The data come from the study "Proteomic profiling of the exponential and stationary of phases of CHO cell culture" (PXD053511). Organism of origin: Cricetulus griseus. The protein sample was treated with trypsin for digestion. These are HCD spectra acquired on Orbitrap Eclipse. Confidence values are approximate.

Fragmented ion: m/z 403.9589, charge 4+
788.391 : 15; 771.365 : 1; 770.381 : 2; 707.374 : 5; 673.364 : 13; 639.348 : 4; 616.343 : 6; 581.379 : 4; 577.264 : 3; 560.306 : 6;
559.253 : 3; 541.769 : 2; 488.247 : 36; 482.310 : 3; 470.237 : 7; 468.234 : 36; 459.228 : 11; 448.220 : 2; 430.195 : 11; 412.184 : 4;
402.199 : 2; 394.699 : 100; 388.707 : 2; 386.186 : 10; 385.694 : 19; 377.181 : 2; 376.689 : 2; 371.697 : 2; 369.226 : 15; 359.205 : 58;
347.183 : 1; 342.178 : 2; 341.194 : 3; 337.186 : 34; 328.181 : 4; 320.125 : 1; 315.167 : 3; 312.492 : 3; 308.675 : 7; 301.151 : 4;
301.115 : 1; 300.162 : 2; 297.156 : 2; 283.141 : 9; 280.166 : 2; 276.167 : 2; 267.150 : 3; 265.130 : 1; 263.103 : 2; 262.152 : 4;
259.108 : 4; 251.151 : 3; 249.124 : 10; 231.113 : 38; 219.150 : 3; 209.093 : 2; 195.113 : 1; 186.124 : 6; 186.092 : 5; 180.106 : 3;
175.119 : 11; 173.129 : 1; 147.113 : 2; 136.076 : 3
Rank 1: IHQESELHSYLTR (0.90)
Molecular formula: C70H109N21O23
Intensity explained: 5%
Observed mass: 1611.806 Da
Order not shown by the fragments: I1-H2, Q3-L7, S9-L11
Peak labels: 175.119 y1 | 276.167 y2 | 639.348 y5 | 388.707 y6^2 | 251.151 b2 | 186.124 y3-H2O^2 | 136.076 imm(Y)